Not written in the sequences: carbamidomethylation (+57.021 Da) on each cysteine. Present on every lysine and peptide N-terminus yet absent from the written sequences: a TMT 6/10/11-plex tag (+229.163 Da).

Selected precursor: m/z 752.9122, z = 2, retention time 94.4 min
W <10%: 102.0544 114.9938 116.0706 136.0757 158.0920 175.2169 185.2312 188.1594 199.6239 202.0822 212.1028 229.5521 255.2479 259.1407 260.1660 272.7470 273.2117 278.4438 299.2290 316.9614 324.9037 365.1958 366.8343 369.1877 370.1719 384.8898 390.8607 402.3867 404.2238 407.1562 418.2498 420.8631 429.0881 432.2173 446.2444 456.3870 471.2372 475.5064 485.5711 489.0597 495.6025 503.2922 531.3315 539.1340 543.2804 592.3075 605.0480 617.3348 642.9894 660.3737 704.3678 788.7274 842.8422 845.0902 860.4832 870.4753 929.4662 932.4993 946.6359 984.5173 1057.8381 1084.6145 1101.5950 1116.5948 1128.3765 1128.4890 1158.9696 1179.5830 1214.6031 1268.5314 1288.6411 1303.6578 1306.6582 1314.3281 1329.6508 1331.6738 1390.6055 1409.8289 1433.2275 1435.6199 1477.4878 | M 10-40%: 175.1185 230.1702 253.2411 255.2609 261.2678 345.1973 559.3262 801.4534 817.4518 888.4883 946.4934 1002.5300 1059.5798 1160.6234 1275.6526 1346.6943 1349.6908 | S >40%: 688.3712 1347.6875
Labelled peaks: 175.1185 y1 +R | 404.2238 y3 +QT | 503.2922 y4 +V | 617.3348 y5 +N | 704.3678 y6 +S | 817.4518 y7 +I | 946.4934 y8 +E | 1059.5798 y9 +L | 1160.6234 y10 +T | 345.1973 b1 +D | 446.2444 b2 +T | 559.3262 b3 +L | 688.3712 b4 +E | 801.4534 b5 +I | 888.4883 b6 +S | 1002.5300 b7 +N | 1101.5950 b8 +V | 158.0920 y1-NH3 | 259.1407 y2-NH3 | 929.4662 y8-NH3 | 870.4753 b6-H2O | 984.5173 b7-H2O | 418.2498 a2 | 531.3315 a3 | 660.3737 a4 | 102.0544 immonium E | 230.1702 intact tag
Candidates:
1) DTLEISNVQTR	near certain, 99%
Modifications: only the fixed ones
Theoretical neutral mass: 1503.8096 Da
Precursor mass error: +0.2 ppm
Explained intensity: 39%
Cleavages seen: 9 of 10
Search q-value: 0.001
Protein match: Coiled-coil domain-containing protein 40 (MGAL_10B003440, A0A8B6EYH3)
Protein's organism: Mytilus galloprovincialis

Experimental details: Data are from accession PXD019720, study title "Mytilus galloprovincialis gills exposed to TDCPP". Derived from Mytilus galloprovincialis. Recorded for this sample: run type: fraction series; material: gills; mixed conditions: control, solvent control (acetone) and TDCPP 10 µg/L at 7 and 28 days; extract: high pH reversed-phase peptide fraction; fraction: fraction 2. Digested with trypsin. These spectra were measured on LTQ Orbitrap Elite.